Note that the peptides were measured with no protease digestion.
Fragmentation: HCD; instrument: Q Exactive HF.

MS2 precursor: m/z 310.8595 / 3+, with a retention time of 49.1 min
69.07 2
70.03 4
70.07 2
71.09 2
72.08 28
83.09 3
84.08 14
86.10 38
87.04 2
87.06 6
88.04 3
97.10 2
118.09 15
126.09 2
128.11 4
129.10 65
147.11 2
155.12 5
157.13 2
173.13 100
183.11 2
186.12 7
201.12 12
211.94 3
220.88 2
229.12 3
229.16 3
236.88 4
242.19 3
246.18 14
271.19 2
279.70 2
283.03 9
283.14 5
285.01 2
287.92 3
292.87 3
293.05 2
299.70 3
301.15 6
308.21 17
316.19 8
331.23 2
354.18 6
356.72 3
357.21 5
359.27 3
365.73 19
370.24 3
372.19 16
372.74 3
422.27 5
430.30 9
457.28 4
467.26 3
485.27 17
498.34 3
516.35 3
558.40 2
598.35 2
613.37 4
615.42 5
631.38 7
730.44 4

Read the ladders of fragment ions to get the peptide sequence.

For the precursor at m/z 310.8595 in charge state 3+, the neutral mass is 929.557 Da.

We read the y series from the C-terminus, starting from water plus a proton (19.018):
y1 118.09: +99.07 = V
y2 246.18: +128.09 = K
y3 359.27: +113.09 = L/I
y4 430.30: +71.03 = A
y5 558.40: +128.10 = K
y6 615.42: +57.02 = G
y7 730.44: +115.02 = D
Mass difference, last y ion to MH+: 200.12 = a gap (could be L/I + S, or T + V, in either order)

Sequence with mass gaps: (200.12 Da)DGKALKV. Leu and Ile weigh the same, so both are written L.

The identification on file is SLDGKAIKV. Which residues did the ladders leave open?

Gap 200.12 -> SL (200.116)
Its calculated mass is 929.555 Da, and the precursor gives 929.557.

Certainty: high, 99%
Assigned peaks: 72.08 V immonium | 84.08 K-NH3 immonium | 86.10 L/I immonium | 88.04 D immonium | 118.09 y1 | 173.13 a2 | 183.11 b2-H2O | 186.12 internal GK | 201.12 b2 | 229.12 internal LD | 229.16 y2-NH3 | 242.19 internal IK | 246.18 y2 | 271.19 y5-NH3^2 | 279.70 y5^2 | 299.70 y6-NH3^2 | 301.15 internal DGK | 308.21 y6^2 | 356.72 y7-H2O^2 | 357.21 y7-NH3^2 | 359.27 y3 | 365.73 y7^2 | 370.24 internal GKAI | 372.19 internal DGKA | 422.27 y8^2 | 430.30 y4 | 558.40 y5 | 615.42 y6 | 730.44 y7